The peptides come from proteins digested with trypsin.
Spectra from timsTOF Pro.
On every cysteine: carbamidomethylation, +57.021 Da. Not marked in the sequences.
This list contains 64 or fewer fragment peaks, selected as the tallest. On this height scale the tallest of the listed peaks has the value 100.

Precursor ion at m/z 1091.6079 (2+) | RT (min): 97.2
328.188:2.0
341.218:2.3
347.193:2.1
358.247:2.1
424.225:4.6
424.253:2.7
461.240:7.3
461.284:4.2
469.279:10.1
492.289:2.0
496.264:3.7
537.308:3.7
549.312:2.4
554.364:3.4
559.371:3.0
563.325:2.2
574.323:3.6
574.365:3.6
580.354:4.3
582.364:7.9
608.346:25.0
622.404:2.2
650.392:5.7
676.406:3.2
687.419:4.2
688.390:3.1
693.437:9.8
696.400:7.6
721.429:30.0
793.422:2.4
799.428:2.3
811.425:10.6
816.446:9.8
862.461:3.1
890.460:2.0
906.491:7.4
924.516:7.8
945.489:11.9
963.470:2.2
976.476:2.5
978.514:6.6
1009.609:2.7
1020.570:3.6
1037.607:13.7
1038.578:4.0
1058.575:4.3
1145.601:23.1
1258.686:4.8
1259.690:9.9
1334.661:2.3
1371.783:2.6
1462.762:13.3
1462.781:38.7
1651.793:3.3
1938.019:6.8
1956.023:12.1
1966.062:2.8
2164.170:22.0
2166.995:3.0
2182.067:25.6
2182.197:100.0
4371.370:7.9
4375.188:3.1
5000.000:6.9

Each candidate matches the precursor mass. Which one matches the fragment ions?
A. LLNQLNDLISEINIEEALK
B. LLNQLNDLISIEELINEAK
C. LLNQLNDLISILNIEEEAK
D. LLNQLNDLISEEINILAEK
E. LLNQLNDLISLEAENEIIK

It is B, LLNQLNDLISIEELINEAK. Matching the b and y ions to the spectrum gives 14 for A, 18 for B, 15 for C, 14 for D and 15 for E.

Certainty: 0.99
Ion assignments:
347.193 → y3
461.240 → y4
574.323 → y5
816.446 → y7
945.489 → y8
1058.575 → y9
1145.601 → y10
1258.686 → y11
1371.783 → y12
1956.023 → y17
978.514 → y17^2
341.218 → b3
469.279 → b4
582.364 → b5
696.400 → b6
811.425 → b7
924.516 → b8
1037.607 → b9
799.428 → y7-NH3
1938.019 → y17-H2O
793.422 → b7-H2O
906.491 → b8-H2O
1020.570 → b9-NH3
554.364 → a5
1009.609 → a9
2182.197 → parent
Likely co-fragmented peptide: LFYLALPPSVYGSVSELISK/2 at m/z 1092.11, with b3 424.225, b4 537.308, b5 608.346, b6 721.429, y14 1462.781